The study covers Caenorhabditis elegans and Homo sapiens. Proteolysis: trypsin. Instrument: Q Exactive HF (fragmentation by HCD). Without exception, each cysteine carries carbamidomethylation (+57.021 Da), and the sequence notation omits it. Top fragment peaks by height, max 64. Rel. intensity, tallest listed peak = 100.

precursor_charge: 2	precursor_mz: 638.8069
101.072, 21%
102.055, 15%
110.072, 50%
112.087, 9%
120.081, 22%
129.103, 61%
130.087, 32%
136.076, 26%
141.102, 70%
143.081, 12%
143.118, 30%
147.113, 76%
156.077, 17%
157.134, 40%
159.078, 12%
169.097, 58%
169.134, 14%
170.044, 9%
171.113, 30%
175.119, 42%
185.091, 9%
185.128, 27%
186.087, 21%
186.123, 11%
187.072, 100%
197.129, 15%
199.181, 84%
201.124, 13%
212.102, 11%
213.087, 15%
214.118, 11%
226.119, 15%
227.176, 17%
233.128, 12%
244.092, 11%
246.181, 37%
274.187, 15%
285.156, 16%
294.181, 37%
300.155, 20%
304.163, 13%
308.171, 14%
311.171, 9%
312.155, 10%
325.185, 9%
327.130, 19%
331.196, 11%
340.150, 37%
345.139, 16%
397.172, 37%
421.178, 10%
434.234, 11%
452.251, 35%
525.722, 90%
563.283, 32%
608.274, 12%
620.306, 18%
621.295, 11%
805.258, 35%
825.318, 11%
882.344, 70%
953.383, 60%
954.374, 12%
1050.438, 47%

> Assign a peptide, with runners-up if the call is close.
IIPAGGCSCDVK
Assignment confidence: near certain

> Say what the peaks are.
147.113 = y1, 246.181 = y2, 608.274 = y5, 825.318 = y7, 882.344 = y8, 953.383 = y9, 1050.438 = y10, 525.722 = y10(2+), 227.176 = b2, 129.103 = y1-18, 130.087 = y1-17, 199.181 = a2, 186.087 = internal-AGG, 226.119 = internal-PAG

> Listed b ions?
b2.

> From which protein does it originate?
Conserved Cysteine/Glycine domain protein (ccg-1, Q9NA39, Caenorhabditis elegans), residues 37 to 48.